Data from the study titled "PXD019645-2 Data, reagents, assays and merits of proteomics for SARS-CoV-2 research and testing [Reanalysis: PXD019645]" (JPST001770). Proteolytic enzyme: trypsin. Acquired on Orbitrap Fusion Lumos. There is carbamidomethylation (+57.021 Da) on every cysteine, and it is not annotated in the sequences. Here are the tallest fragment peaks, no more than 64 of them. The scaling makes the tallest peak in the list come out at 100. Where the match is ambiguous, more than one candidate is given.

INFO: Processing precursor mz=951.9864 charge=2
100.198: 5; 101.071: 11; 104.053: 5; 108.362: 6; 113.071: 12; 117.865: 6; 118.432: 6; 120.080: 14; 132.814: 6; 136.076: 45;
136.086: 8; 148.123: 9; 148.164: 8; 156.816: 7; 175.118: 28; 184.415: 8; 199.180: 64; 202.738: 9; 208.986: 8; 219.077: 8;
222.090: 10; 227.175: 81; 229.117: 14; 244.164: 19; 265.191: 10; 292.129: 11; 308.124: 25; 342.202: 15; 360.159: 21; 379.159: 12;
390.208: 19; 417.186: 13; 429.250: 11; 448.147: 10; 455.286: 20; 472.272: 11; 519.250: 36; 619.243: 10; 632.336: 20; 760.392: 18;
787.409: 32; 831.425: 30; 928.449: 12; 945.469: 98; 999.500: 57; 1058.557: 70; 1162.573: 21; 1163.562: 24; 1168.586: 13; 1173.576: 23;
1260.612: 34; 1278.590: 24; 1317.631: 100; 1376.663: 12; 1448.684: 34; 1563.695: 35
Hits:
  LLLDMGSDINAQIETNR (confidence 0.99)
Molecular formula: C79H135N23O29S; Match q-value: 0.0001; Neutral mass: 1901.958 Da
Peak labels: {"imm(Q)": 101.071, "imm(M)": 104.053, "y(1)": 175.118, "a(2)": 199.180, "b(2)": 227.175, "int(LD)": 229.117, "int(LLD)": 342.202, "int(LDM)": 360.159, "y(3)": 390.208, "b(4)": 455.286, "y(4)": 519.250, "y(5)": 632.336, "y(6)": 760.392, "y(7)": 831.425, "y(8)-NH3": 928.449, "y(8)": 945.469, "y(9)": 1058.557, "y(10)": 1173.576, "y(11)": 1260.612, "y(12)": 1317.631, "y(13)": 1448.684, "y(14)": 1563.695}